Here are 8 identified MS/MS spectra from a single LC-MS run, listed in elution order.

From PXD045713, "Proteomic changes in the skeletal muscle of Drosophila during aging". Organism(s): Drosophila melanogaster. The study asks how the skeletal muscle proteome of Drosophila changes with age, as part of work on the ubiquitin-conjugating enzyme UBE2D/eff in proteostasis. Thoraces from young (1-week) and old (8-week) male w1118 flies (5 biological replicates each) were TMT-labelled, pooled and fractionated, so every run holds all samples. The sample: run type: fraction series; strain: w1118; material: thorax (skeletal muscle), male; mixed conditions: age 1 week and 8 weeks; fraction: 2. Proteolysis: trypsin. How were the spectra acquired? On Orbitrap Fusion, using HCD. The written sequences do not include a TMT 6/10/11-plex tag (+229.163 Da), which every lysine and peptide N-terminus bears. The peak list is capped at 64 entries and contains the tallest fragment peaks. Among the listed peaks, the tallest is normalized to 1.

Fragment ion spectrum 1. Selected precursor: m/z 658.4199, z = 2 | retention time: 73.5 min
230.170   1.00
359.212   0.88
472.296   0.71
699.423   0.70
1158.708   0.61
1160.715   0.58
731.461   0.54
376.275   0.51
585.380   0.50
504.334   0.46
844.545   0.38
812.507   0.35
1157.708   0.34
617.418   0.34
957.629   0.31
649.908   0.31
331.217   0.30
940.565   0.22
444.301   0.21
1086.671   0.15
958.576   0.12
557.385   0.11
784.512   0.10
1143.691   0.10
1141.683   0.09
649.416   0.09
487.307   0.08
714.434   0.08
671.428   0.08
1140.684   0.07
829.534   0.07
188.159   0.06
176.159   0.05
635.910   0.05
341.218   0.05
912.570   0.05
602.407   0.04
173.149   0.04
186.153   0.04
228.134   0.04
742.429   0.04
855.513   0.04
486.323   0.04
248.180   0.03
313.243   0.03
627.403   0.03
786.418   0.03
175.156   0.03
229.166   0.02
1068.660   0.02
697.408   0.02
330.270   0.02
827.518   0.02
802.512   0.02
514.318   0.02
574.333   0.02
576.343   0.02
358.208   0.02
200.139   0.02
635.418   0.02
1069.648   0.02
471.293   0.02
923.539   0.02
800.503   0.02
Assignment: ELLNLQK
Estimated confidence: 99%
Modifications: only the fixed ones | Elemental formula: C54[13C]8H108N12[15N]2O16 | Cleavages seen: 6 of 6
Fragment ions:
230.170   1.00 <tag ion>
359.212   0.88 <b1>
472.296   0.71 <b2>
699.423   0.70 <b4>
1158.708   0.61 <unassigned>
1160.715   0.58 <unassigned>
731.461   0.54 <y4>
376.275   0.51 <y1>
585.380   0.50 <b3>
504.334   0.46 <y2>
844.545   0.38 <y5>
812.507   0.35 <b5>
1157.708   0.34 <unassigned>
617.418   0.34 <y3>
957.629   0.31 <y6>
649.908   0.31 <precursor-NH3++>
331.217   0.30 <a1>
940.565   0.22 <b6>
444.301   0.21 <a2>
1086.671   0.15 <unassigned>
958.576   0.12 <unassigned>
557.385   0.11 <a3>
784.512   0.10 <a5>
1143.691   0.10 <unassigned>
1141.683   0.09 <unassigned>
649.416   0.09 <precursor-H2O++>
487.307   0.08 <y2-NH3>
714.434   0.08 <y4-NH3>
671.428   0.08 <a4>
1140.684   0.07 <unassigned>
829.534   0.07 <unassigned>
188.159   0.06 <unassigned>
176.159   0.05 <unassigned>
635.910   0.05 <unassigned>
341.218   0.05 <int. LLN>
912.570   0.05 <a6>
602.407   0.04 <unassigned>
173.149   0.04 <unassigned>
186.153   0.04 <unassigned>
228.134   0.04 <int. LN>
742.429   0.04 <unassigned>
855.513   0.04 <unassigned>
486.323   0.04 <y2-H2O>
248.180   0.03 <unassigned>
313.243   0.03 <unassigned>
627.403   0.03 <unassigned>
786.418   0.03 <unassigned>
175.156   0.03 <unassigned>
229.166   0.02 <unassigned>
1068.660   0.02 <unassigned>
697.408   0.02 <unassigned>
330.270   0.02 <unassigned>
827.518   0.02 <y5-NH3>
802.512   0.02 <unassigned>
514.318   0.02 <unassigned>
574.333   0.02 <unassigned>
576.343   0.02 <unassigned>
358.208   0.02 <unassigned>
200.139   0.02 <int. LN-CO>
635.418   0.02 <unassigned>
1069.648   0.02 <unassigned>
471.293   0.02 <unassigned>
923.539   0.02 <b6-NH3>
800.503   0.02 <unassigned>

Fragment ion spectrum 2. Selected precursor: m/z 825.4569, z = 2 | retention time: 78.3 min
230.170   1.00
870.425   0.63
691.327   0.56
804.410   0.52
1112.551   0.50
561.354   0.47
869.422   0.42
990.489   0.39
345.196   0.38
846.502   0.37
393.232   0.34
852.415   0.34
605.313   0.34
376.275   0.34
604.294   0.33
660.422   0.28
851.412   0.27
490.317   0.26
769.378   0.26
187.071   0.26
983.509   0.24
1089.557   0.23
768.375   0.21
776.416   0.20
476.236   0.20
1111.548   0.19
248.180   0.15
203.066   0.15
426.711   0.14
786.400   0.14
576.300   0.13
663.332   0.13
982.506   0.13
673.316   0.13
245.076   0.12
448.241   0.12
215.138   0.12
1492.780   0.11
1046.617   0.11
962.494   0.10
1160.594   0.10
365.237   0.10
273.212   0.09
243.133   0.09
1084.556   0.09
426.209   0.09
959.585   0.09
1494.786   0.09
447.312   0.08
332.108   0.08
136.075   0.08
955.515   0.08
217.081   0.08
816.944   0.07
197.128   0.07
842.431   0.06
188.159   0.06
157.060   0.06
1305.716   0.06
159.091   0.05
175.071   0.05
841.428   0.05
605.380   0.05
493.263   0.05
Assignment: DMQSIWVANK
Estimated confidence: 99%
Modifications: only the fixed ones | Elemental formula: C68[13C]8H122N16[15N]2O20S | Cleavages seen: 9 of 9
Fragment ions:
230.170   1.00 <tag ion>
870.425   0.63 <unassigned>
691.327   0.56 <b4>
804.410   0.52 <b5>
1112.551   0.50 <unassigned>
561.354   0.47 <y3>
869.422   0.42 <unassigned>
990.489   0.39 <b6>
345.196   0.38 <b1>
846.502   0.37 <y5>
393.232   0.34 <unassigned>
852.415   0.34 <unassigned>
605.313   0.34 <unassigned>
376.275   0.34 <y1>
604.294   0.33 <b3>
660.422   0.28 <y4>
851.412   0.27 <unassigned>
490.317   0.26 <y2>
769.378   0.26 <unassigned>
187.071   0.26 <unassigned>
983.509   0.24 <unassigned>
1089.557   0.23 <b7>
768.375   0.21 <unassigned>
776.416   0.20 <a5>
476.236   0.20 <b2>
1111.548   0.19 <unassigned>
248.180   0.15 <unassigned>
203.066   0.15 <unassigned>
426.711   0.14 <unassigned>
786.400   0.14 <b5-H2O>
576.300   0.13 <a3>
663.332   0.13 <a4>
982.506   0.13 <unassigned>
673.316   0.13 <b4-H2O>
245.076   0.12 <unassigned>
448.241   0.12 <a2>
215.138   0.12 <unassigned>
1492.780   0.11 <unassigned>
1046.617   0.11 <y7>
962.494   0.10 <a6>
1160.594   0.10 <b8>
365.237   0.10 <unassigned>
273.212   0.09 <unassigned>
243.133   0.09 <unassigned>
1084.556   0.09 <unassigned>
426.209   0.09 <unassigned>
959.585   0.09 <y6>
1494.786   0.09 <unassigned>
447.312   0.08 <unassigned>
332.108   0.08 <unassigned>
136.075   0.08 <unassigned>
955.515   0.08 <unassigned>
217.081   0.08 <unassigned>
816.944   0.07 <precursor-NH3++>
197.128   0.07 <unassigned>
842.431   0.06 <unassigned>
188.159   0.06 <unassigned>
157.060   0.06 <unassigned>
1305.716   0.06 <y9>
159.091   0.05 <immonium W>
175.071   0.05 <unassigned>
841.428   0.05 <unassigned>
605.380   0.05 <unassigned>
493.263   0.05 <unassigned>

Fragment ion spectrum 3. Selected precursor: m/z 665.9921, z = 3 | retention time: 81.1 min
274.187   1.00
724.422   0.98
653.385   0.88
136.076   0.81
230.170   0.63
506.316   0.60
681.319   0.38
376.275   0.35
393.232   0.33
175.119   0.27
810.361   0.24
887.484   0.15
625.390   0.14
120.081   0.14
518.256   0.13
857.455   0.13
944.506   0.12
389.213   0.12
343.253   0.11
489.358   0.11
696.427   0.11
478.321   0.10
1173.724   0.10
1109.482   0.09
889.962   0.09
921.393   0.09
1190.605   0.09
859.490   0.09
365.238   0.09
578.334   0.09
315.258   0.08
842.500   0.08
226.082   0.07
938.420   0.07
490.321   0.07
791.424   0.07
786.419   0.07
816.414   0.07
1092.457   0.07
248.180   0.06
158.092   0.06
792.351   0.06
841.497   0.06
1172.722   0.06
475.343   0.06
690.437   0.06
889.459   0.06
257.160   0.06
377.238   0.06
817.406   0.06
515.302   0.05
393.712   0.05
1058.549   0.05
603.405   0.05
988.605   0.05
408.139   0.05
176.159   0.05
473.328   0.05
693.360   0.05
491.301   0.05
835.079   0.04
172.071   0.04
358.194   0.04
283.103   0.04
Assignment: YLFAYGNQEYEDVR
Estimated confidence: 99%
Modifications: only the fixed ones | Elemental formula: C89[13C]4H131N20[15N]O28 | Cleavages seen: 13 of 13
Fragment ions:
274.187   1.00 <y2>
724.422   0.98 <b4>
653.385   0.88 <b3>
136.076   0.81 <immonium Y>
230.170   0.63 <tag ion>
506.316   0.60 <b2>
681.319   0.38 <y5>
376.275   0.35 <unassigned>
393.232   0.33 <b1>
175.119   0.27 <y1>
810.361   0.24 <y6>
887.484   0.15 <b5>
625.390   0.14 <a3>
120.081   0.14 <immonium F>
518.256   0.13 <y4>
857.455   0.13 <unassigned>
944.506   0.12 <b6>
389.213   0.12 <y3>
343.253   0.11 <unassigned>
489.358   0.11 <unassigned>
696.427   0.11 <a4>
478.321   0.10 <a2>
1173.724   0.10 <unassigned>
1109.482   0.09 <y9>
889.962   0.09 <unassigned>
921.393   0.09 <y7-NH3>
1190.605   0.09 <unassigned>
859.490   0.09 <a5>
365.238   0.09 <a1>
578.334   0.09 <unassigned>
315.258   0.08 <unassigned>
842.500   0.08 <unassigned>
226.082   0.07 <unassigned>
938.420   0.07 <y7>
490.321   0.07 <unassigned>
791.424   0.07 <unassigned>
786.419   0.07 <unassigned>
816.414   0.07 <unassigned>
1092.457   0.07 <y9-NH3>
248.180   0.06 <unassigned>
158.092   0.06 <y1-NH3>
792.351   0.06 <y6-H2O>
841.497   0.06 <unassigned>
1172.722   0.06 <unassigned>
475.343   0.06 <unassigned>
690.437   0.06 <unassigned>
889.459   0.06 <unassigned>
257.160   0.06 <y2-NH3>
377.238   0.06 <unassigned>
817.406   0.06 <unassigned>
515.302   0.05 <unassigned>
393.712   0.05 <unassigned>
1058.549   0.05 <b7>
603.405   0.05 <unassigned>
988.605   0.05 <unassigned>
408.139   0.05 <int. YED>
176.159   0.05 <unassigned>
473.328   0.05 <unassigned>
693.360   0.05 <unassigned>
491.301   0.05 <unassigned>
835.079   0.04 <unassigned>
172.071   0.04 <int. GN>
358.194   0.04 <unassigned>
283.103   0.04 <unassigned>

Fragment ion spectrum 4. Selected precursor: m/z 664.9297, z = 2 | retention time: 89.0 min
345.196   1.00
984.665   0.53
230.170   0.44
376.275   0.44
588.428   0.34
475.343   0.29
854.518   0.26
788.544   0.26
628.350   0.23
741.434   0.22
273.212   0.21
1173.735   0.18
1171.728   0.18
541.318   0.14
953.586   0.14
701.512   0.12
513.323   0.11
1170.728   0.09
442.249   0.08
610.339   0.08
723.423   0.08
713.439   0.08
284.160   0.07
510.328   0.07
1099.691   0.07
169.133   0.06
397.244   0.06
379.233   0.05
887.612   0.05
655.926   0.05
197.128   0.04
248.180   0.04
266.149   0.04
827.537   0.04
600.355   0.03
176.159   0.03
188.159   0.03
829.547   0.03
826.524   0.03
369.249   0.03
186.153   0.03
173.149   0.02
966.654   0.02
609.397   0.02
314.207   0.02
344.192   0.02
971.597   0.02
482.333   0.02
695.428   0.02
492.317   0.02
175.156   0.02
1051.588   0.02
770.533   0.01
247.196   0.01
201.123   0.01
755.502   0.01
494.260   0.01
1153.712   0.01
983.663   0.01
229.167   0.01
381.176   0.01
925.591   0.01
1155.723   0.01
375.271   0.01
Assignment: DPVSILVK
Estimated confidence: 99%
Modifications: only the fixed ones | Elemental formula: C56[13C]8H111N11[15N]2O16 | Cleavages seen: 7 of 7
Fragment ions:
345.196   1.00 <b1>
984.665   0.53 <y7>
230.170   0.44 <tag ion>
376.275   0.44 <y1>
588.428   0.34 <y3>
475.343   0.29 <y2>
854.518   0.26 <b6>
788.544   0.26 <y5>
628.350   0.23 <b4>
741.434   0.22 <b5>
273.212   0.21 <unassigned>
1173.735   0.18 <unassigned>
1171.728   0.18 <unassigned>
541.318   0.14 <b3>
953.586   0.14 <b7>
701.512   0.12 <y4>
513.323   0.11 <a3>
1170.728   0.09 <unassigned>
442.249   0.08 <b2>
610.339   0.08 <b4-H2O>
723.423   0.08 <b5-H2O>
713.439   0.08 <a5>
284.160   0.07 <int. PVS>
510.328   0.07 <int. PVSIL>
1099.691   0.07 <unassigned>
169.133   0.06 <int. PV-CO>
397.244   0.06 <int. PVSI>
379.233   0.05 <unassigned>
887.612   0.05 <y6>
655.926   0.05 <precursor-H2O++>
197.128   0.04 <int. PV>
248.180   0.04 <unassigned>
266.149   0.04 <int. PVS-H2O>
827.537   0.04 <unassigned>
600.355   0.03 <a4>
176.159   0.03 <unassigned>
188.159   0.03 <unassigned>
829.547   0.03 <unassigned>
826.524   0.03 <a6>
369.249   0.03 <unassigned>
186.153   0.03 <unassigned>
173.149   0.02 <unassigned>
966.654   0.02 <y7-H2O>
609.397   0.02 <int. PVSILV>
314.207   0.02 <int. SIL>
344.192   0.02 <unassigned>
971.597   0.02 <unassigned>
482.333   0.02 <unassigned>
695.428   0.02 <unassigned>
492.317   0.02 <unassigned>
175.156   0.02 <unassigned>
1051.588   0.02 <unassigned>
770.533   0.01 <y5-H2O>
247.196   0.01 <unassigned>
201.123   0.01 <int. SI>
755.502   0.01 <unassigned>
494.260   0.01 <unassigned>
1153.712   0.01 <unassigned>
983.663   0.01 <unassigned>
229.167   0.01 <unassigned>
381.176   0.01 <unassigned>
925.591   0.01 <a7>
1155.723   0.01 <unassigned>
375.271   0.01 <unassigned>

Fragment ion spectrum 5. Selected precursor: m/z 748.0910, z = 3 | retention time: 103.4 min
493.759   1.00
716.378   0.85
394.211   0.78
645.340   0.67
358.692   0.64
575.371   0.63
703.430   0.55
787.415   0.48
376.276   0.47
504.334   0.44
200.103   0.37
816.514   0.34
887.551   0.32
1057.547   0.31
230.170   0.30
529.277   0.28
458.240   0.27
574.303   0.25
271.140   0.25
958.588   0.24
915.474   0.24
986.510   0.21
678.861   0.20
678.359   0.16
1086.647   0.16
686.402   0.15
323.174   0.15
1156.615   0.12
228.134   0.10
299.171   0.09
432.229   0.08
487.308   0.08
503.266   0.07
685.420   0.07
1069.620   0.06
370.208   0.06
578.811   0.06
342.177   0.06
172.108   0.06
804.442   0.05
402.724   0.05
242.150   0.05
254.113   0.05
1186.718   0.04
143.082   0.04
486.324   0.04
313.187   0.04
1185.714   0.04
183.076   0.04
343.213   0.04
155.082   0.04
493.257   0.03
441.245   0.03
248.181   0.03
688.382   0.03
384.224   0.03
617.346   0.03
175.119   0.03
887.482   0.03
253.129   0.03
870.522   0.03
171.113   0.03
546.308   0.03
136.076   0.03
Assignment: SDAAAAAQAAVQAAIQAQK
Estimated confidence: 99%
Modifications: only the fixed ones | Elemental formula: C90[13C]8H166N26[15N]2O31 | Cleavages seen: 17 of 18
Fragment ions:
493.759   1.00 <unassigned>
716.378   0.85 <b6>
394.211   0.78 <unassigned>
645.340   0.67 <b5>
358.692   0.64 <unassigned>
575.371   0.63 <y3>
703.430   0.55 <y4>
787.415   0.48 <b7>
376.276   0.47 <y1>
504.334   0.44 <y2>
200.103   0.37 <int. AQ>
816.514   0.34 <y5>
887.551   0.32 <y6>
1057.547   0.31 <b10>
230.170   0.30 <tag ion>
529.277   0.28 <unassigned>
458.240   0.27 <unassigned>
574.303   0.25 <b4>
271.140   0.25 <int. AAQ>
958.588   0.24 <y7>
915.474   0.24 <b8>
986.510   0.21 <b9>
678.861   0.20 <unassigned>
678.359   0.16 <unassigned>
1086.647   0.16 <y8>
686.402   0.15 <y4-NH3>
323.174   0.15 <unassigned>
1156.615   0.12 <b11>
228.134   0.10 <int. VQ>
299.171   0.09 <int. AVQ>
432.229   0.08 <b2>
487.308   0.08 <y2-NH3>
503.266   0.07 <b3>
685.420   0.07 <y4-H2O>
1069.620   0.06 <y8-NH3>
370.208   0.06 <int. QAAV>
578.811   0.06 <unassigned>
342.177   0.06 <int. AAAQ>
172.108   0.06 <int. AQ-CO>
804.442   0.05 <unassigned>
402.724   0.05 <unassigned>
242.150   0.05 <int. IQ>
254.113   0.05 <unassigned>
1186.718   0.04 <y9 13C>
143.082   0.04 <int. AA>
486.324   0.04 <y2-H2O>
313.187   0.04 <int. AIQ>
1185.714   0.04 <y9>
183.076   0.04 <unassigned>
343.213   0.04 <unassigned>
155.082   0.04 <unassigned>
493.257   0.03 <unassigned>
441.245   0.03 <int. IQAQ>
248.181   0.03 <unassigned>
688.382   0.03 <a6>
384.224   0.03 <int. QAAI>
617.346   0.03 <a5>
175.119   0.03 <unassigned>
887.482   0.03 <a8>
253.129   0.03 <unassigned>
870.522   0.03 <y6-NH3>
171.113   0.03 <int. AV>
546.308   0.03 <a4>
136.076   0.03 <unassigned>

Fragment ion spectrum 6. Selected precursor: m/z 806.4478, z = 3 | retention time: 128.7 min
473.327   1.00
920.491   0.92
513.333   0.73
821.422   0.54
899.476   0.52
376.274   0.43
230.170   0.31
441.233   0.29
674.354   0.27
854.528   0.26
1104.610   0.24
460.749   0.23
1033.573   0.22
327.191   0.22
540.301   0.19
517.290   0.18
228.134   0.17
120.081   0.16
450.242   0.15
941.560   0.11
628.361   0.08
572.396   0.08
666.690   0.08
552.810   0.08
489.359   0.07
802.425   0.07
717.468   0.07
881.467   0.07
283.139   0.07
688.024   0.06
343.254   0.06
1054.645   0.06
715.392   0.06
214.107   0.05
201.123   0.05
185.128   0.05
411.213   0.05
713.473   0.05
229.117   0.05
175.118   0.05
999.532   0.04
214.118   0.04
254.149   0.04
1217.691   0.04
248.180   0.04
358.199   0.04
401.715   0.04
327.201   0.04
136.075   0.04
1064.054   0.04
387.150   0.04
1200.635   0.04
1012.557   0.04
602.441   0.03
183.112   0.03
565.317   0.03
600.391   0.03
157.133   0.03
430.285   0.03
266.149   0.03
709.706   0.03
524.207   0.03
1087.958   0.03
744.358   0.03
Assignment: ISEDFVIALSTLPSSDHK
Estimated confidence: 99%
Modifications: only the fixed ones | Elemental formula: C103[13C]8H179N23[15N]2O34 | Cleavages seen: 15 of 17
Fragment ions:
473.327   1.00 <unassigned>
920.491   0.92 <b6>
513.333   0.73 <y2>
821.422   0.54 <b5>
899.476   0.52 <y6>
376.274   0.43 <y1>
230.170   0.31 <tag ion>
441.233   0.29 <y6-H2O++>
674.354   0.27 <b4>
854.528   0.26 <unassigned>
1104.610   0.24 <b8>
460.749   0.23 <unassigned>
1033.573   0.22 <b7>
327.191   0.22 <unassigned>
540.301   0.19 <unassigned>
517.290   0.18 <unassigned>
228.134   0.17 <unassigned>
120.081   0.16 <immonium F>
450.242   0.15 <y6++>
941.560   0.11 <unassigned>
628.361   0.08 <y3>
572.396   0.08 <unassigned>
666.690   0.08 <unassigned>
552.810   0.08 <unassigned>
489.359   0.07 <unassigned>
802.425   0.07 <y5>
717.468   0.07 <unassigned>
881.467   0.07 <y6-H2O>
283.139   0.07 <unassigned>
688.024   0.06 <unassigned>
343.254   0.06 <b1>
1054.645   0.06 <unassigned>
715.392   0.06 <y4>
214.107   0.05 <unassigned>
201.123   0.05 <int. LS>
185.128   0.05 <int. IA>
411.213   0.05 <unassigned>
713.473   0.05 <unassigned>
229.117   0.05 <unassigned>
175.118   0.05 <unassigned>
999.532   0.04 <unassigned>
214.118   0.04 <unassigned>
254.149   0.04 <unassigned>
1217.691   0.04 <b9>
248.180   0.04 <unassigned>
358.199   0.04 <y4++>
401.715   0.04 <y5++>
327.201   0.04 <unassigned>
136.075   0.04 <unassigned>
1064.054   0.04 <unassigned>
387.150   0.04 <int. PSSD>
1200.635   0.04 <y9>
1012.557   0.04 <y7>
602.441   0.03 <unassigned>
183.112   0.03 <int. LS-H2O>
565.317   0.03 <unassigned>
600.391   0.03 <unassigned>
157.133   0.03 <int. IA-CO>
430.285   0.03 <b2>
266.149   0.03 <unassigned>
709.706   0.03 <unassigned>
524.207   0.03 <int. PSSDH>
1087.958   0.03 <unassigned>
744.358   0.03 <unassigned>

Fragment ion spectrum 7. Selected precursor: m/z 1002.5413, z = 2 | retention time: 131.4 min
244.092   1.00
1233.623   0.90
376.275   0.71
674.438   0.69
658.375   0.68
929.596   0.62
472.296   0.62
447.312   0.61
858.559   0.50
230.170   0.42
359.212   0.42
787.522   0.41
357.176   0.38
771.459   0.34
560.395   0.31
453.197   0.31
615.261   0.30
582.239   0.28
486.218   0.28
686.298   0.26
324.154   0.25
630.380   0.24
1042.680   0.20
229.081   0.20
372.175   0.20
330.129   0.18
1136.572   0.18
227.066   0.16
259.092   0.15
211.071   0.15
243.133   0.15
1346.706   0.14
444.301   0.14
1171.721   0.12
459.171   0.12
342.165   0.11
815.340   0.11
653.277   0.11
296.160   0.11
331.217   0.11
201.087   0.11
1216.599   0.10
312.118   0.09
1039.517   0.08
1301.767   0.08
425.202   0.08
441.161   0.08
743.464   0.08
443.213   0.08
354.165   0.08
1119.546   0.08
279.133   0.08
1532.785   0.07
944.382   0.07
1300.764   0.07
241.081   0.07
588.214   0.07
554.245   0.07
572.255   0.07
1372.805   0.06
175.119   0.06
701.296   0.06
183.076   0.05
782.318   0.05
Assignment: ELWLPPPQFYELSR
Estimated confidence: 99%
Modifications: only the fixed ones | Elemental formula: C94[13C]4H143N20[15N]O24 | Cleavages seen: 7 of 13
Fragment ions:
244.092   1.00 <unassigned>
1233.623   0.90 <y10>
376.275   0.71 <unassigned>
674.438   0.69 <unassigned>
658.375   0.68 <b3>
929.596   0.62 <unassigned>
472.296   0.62 <b2>
447.312   0.61 <unassigned>
858.559   0.50 <unassigned>
230.170   0.42 <tag ion>
359.212   0.42 <b1>
787.522   0.41 <unassigned>
357.176   0.38 <unassigned>
771.459   0.34 <b4>
560.395   0.31 <unassigned>
453.197   0.31 <unassigned>
615.261   0.30 <unassigned>
582.239   0.28 <unassigned>
486.218   0.28 <unassigned>
686.298   0.26 <unassigned>
324.154   0.25 <unassigned>
630.380   0.24 <a3>
1042.680   0.20 <unassigned>
229.081   0.20 <unassigned>
372.175   0.20 <unassigned>
330.129   0.18 <unassigned>
1136.572   0.18 <y9>
227.066   0.16 <unassigned>
259.092   0.15 <unassigned>
211.071   0.15 <unassigned>
243.133   0.15 <unassigned>
1346.706   0.14 <y11>
444.301   0.14 <a2>
1171.721   0.12 <unassigned>
459.171   0.12 <unassigned>
342.165   0.11 <unassigned>
815.340   0.11 <unassigned>
653.277   0.11 <unassigned>
296.160   0.11 <unassigned>
331.217   0.11 <a1>
201.087   0.11 <unassigned>
1216.599   0.10 <y10-NH3>
312.118   0.09 <unassigned>
1039.517   0.08 <y8>
1301.767   0.08 <unassigned>
425.202   0.08 <unassigned>
441.161   0.08 <unassigned>
743.464   0.08 <a4>
443.213   0.08 <unassigned>
354.165   0.08 <unassigned>
1119.546   0.08 <y9-NH3>
279.133   0.08 <unassigned>
1532.785   0.07 <y12>
944.382   0.07 <unassigned>
1300.764   0.07 <unassigned>
241.081   0.07 <unassigned>
588.214   0.07 <unassigned>
554.245   0.07 <unassigned>
572.255   0.07 <unassigned>
1372.805   0.06 <unassigned>
175.119   0.06 <y1>
701.296   0.06 <unassigned>
183.076   0.05 <unassigned>
782.318   0.05 <unassigned>

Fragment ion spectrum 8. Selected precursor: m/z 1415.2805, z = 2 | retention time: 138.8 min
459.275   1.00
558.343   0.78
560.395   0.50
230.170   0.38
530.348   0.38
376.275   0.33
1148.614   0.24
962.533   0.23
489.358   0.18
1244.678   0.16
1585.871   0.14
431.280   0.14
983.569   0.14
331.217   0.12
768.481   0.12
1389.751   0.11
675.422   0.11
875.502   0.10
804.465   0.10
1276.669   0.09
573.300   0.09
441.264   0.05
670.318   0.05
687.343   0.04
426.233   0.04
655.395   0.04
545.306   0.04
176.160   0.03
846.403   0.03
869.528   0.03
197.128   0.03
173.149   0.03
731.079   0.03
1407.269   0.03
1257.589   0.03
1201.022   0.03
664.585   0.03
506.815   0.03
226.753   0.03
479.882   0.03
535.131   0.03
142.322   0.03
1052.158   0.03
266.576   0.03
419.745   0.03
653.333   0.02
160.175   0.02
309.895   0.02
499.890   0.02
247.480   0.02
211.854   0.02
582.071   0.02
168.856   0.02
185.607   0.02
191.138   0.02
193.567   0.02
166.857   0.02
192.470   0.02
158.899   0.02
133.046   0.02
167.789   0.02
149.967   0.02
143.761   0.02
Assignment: TQVPLTNFNPVLQWSAEDALK
Estimated confidence: 99%
Modifications: only the fixed ones | Elemental formula: C124[13C]8H207N29[15N]2O37 | Cleavages seen: 18 of 20
Fragment ions:
459.275   1.00 <b2>
558.343   0.78 <b3>
560.395   0.50 <y3>
230.170   0.38 <tag ion>
530.348   0.38 <a3>
376.275   0.33 <y1>
1148.614   0.24 <y8>
962.533   0.23 <y7>
489.358   0.18 <y2>
1244.678   0.16 <b9>
1585.871   0.14 <y12>
431.280   0.14 <a2>
983.569   0.14 <b7>
331.217   0.12 <b1>
768.481   0.12 <b5>
1389.751   0.11 <y10>
675.422   0.11 <y4>
875.502   0.10 <y6>
804.465   0.10 <y5>
1276.669   0.09 <y9>
573.300   0.09 <int. PLTNF>
441.264   0.05 <b2-H2O>
670.318   0.05 <unassigned>
687.343   0.04 <int. PLTNFN>
426.233   0.04 <int. PLTN>
655.395   0.04 <b4>
545.306   0.04 <unassigned>
176.160   0.03 <unassigned>
846.403   0.03 <unassigned>
869.528   0.03 <b6>
197.128   0.03 <int. VP>
173.149   0.03 <unassigned>
731.079   0.03 <unassigned>
1407.269   0.03 <unassigned>
1257.589   0.03 <unassigned>
1201.022   0.03 <unassigned>
664.585   0.03 <unassigned>
506.815   0.03 <unassigned>
226.753   0.03 <unassigned>
479.882   0.03 <unassigned>
535.131   0.03 <unassigned>
142.322   0.03 <unassigned>
1052.158   0.03 <unassigned>
266.576   0.03 <unassigned>
419.745   0.03 <unassigned>
653.333   0.02 <unassigned>
160.175   0.02 <unassigned>
309.895   0.02 <unassigned>
499.890   0.02 <unassigned>
247.480   0.02 <unassigned>
211.854   0.02 <unassigned>
582.071   0.02 <unassigned>
168.856   0.02 <unassigned>
185.607   0.02 <unassigned>
191.138   0.02 <unassigned>
193.567   0.02 <unassigned>
166.857   0.02 <unassigned>
192.470   0.02 <unassigned>
158.899   0.02 <unassigned>
133.046   0.02 <unassigned>
167.789   0.02 <unassigned>
149.967   0.02 <unassigned>
143.761   0.02 <unassigned>